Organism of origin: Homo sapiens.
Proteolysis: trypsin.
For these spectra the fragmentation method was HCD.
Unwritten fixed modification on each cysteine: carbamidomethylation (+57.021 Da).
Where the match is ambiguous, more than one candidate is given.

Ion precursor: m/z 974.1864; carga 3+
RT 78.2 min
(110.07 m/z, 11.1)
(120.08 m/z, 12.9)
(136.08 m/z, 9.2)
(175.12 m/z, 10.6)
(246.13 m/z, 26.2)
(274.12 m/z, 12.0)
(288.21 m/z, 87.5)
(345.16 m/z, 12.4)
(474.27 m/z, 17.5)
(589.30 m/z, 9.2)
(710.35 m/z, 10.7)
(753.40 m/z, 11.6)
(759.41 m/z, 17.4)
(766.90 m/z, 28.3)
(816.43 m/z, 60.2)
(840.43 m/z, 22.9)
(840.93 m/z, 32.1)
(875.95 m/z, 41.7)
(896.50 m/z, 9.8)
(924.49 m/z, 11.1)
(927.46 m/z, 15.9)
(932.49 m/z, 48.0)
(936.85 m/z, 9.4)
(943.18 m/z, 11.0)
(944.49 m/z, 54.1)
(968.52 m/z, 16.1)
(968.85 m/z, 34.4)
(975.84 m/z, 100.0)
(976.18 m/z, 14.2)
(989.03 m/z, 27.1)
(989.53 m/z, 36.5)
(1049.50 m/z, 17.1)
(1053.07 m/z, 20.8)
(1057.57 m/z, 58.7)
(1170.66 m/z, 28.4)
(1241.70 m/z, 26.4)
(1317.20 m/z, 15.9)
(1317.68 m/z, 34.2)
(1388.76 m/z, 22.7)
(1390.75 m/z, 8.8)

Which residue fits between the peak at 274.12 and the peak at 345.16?
The step is 71.04; alanine (A) has residue mass 71.04 and matches it.

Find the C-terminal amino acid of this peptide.
R = arginine.

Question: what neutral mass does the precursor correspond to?
2919.537 Da, found by subtracting 1.00728 from the m/z and multiplying the difference by 3.

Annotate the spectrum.
175.12 -> y1 +R, 288.21 -> y2 +L, 474.27 -> y4 +AD, 589.30 -> y5 +D, 759.41 -> y7 +GL, 816.43 -> y8 +G, 944.49 -> y9 +Q, 1057.57 -> y10 +I, 1170.66 -> y11 +I, 1241.70 -> y12 +A, 1388.76 -> y13 +F, 274.12 -> b2 +CI, 345.16 -> b3 +A, 1049.50 -> b9, 710.35 -> b12++ +KQN, 766.90 -> b13++ +L, 840.43 -> b14++ +F, 875.95 -> b15++ +A, 932.49 -> b16++ +I, 989.03 -> b17++ +I, 1053.07 -> b18++ +Q, 927.46 -> y9-NH3, 246.13 -> a2, 110.07 -> H immonium, 120.08 -> F immonium, 840.93 -> b14++ iso1, 989.53 -> b17++ iso1

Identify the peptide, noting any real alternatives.
CIAAHQRPDKQNLFAIIQGGLDADLR
P(correct): 0.99

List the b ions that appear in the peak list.
b2, b3, b9, b12, b13, b14, b15, b16, b17 and b18.

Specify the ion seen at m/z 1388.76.
The m/z 1388.76 peak is y13, meaning the last 13 residues (FAIIQGGLDADLR), charge 1+.